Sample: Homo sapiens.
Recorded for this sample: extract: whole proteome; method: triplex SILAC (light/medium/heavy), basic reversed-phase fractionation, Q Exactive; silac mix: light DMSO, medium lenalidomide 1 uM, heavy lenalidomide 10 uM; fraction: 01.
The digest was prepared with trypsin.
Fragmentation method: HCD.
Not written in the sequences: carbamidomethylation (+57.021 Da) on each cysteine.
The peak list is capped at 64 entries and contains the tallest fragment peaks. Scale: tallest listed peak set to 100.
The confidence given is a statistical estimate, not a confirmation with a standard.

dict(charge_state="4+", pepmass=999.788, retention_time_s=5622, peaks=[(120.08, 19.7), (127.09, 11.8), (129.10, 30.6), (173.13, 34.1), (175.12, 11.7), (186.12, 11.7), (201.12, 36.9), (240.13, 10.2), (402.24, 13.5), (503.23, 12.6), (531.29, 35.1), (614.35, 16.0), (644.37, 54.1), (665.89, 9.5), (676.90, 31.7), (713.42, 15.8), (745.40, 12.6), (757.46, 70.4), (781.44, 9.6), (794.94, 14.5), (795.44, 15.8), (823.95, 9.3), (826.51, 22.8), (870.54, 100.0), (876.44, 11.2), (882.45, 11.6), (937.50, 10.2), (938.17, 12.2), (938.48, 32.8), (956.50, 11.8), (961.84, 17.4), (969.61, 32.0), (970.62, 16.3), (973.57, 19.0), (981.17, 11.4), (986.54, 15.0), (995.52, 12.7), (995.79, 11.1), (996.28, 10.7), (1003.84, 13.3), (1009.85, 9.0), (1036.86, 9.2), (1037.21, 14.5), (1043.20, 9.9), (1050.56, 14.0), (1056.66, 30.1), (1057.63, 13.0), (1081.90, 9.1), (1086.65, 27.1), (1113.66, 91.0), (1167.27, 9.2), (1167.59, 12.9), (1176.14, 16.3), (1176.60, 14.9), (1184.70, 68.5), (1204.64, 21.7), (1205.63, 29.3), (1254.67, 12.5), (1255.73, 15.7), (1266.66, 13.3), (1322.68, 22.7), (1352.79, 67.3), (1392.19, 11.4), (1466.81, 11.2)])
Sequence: SLLGKDVLFLKDCVGPEVEKACANPAAGSVILLENLR (near certain, 99%)
Mods: only the fixed ones | Protein match: Phosphoglycerate kinase 1 (PGK1, P00558) | Location: 87-123
Explained peaks: 120.08 -> F immonium, 173.13 -> a2, 175.12 -> y1, 186.12 -> GK internal, 201.12 -> b2, 240.13 -> PAA internal, 402.24 -> y3, 503.23 -> KDCV internal, 531.29 -> y4, 614.35 -> b6, 644.37 -> y5, 676.90 -> y13++, 713.42 -> b7, 745.40 -> b13++, 757.46 -> y6, 794.94 -> b14++, 795.44 -> b14++ M+1, 826.51 -> b8, 870.54 -> y7, 961.84 -> b27+++, 969.61 -> y8, 973.57 -> b9, 1009.85 -> b29+++, 1050.56 -> b19++, 1086.65 -> b10, 1113.66 -> y10, 1184.70 -> y11, 1204.64 -> y23++, 1255.73 -> y12, 1322.68 -> b24++, 1352.79 -> y13